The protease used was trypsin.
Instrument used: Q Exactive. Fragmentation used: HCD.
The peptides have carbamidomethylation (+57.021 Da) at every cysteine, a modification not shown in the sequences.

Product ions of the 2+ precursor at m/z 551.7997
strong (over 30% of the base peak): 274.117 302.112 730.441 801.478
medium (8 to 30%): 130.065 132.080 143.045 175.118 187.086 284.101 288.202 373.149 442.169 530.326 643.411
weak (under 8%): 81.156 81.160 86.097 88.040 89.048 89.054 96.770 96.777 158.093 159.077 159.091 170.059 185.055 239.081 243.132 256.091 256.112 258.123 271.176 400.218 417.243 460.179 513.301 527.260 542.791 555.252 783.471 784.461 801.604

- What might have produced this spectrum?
  WDASLELLR 0.85; else WDASLLELR 0.15

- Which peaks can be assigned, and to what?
  175.12 y1 | 288.20 y2 | 530.33 y4 | 643.41 y5 | 730.44 y6 | 801.48 y7 | 302.11 b2 | 373.15 b3 | 460.18 b4 | 158.09 y1-NH3 | 271.18 y2-NH3 | 513.30 y4-NH3 | 783.47 y7-H2O | 284.10 b2-H2O | 442.17 b4-H2O | 555.25 b5-H2O | 274.12 a2 | 542.79 p-H2O++ | 159.08 int AS | 243.13 int LE | 86.10 imm L/I | 88.04 imm D | 159.09 imm W

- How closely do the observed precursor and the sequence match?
  Since the calculated m/z is 551.7982, the error works out to +2.7 ppm.